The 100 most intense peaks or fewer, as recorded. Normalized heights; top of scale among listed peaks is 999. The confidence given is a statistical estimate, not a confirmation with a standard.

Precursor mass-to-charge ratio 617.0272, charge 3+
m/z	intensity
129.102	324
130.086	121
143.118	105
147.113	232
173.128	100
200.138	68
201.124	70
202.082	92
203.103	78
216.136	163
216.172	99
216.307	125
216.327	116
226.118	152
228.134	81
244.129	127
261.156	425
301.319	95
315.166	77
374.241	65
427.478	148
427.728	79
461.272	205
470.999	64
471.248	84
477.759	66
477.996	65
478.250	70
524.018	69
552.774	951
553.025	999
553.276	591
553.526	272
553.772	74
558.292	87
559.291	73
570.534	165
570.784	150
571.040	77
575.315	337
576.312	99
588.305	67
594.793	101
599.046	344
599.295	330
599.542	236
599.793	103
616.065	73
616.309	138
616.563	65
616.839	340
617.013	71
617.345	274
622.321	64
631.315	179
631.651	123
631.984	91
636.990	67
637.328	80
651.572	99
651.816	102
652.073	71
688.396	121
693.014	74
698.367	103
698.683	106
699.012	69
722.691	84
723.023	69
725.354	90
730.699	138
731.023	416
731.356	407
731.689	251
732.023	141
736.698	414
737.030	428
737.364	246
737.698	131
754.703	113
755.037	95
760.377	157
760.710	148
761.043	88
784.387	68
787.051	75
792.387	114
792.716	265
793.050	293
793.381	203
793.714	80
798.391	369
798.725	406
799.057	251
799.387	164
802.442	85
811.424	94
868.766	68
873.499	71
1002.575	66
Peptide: VTPRLSHANSAVVLSAVK
Assignment confidence: 0.60
Not ruled out: anything else 0.40
Ion assignments: 129.102 -> y1-H2O; 130.086 -> y1-NH3; 147.113 -> y1; 173.128 -> a2; 201.124 -> b2; 802.442 -> b16++

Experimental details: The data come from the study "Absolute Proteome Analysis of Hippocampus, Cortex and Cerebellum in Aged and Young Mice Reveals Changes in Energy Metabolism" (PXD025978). Sample: Mus musculus. Conditions of this sample: strain: C57BL/10J; extract: SDS lysate, MED FASP LysC and trypsin digest. Cleavage enzyme: trypsin. The instrument in this experiment was Q Exactive HF; ions were fragmented by HCD.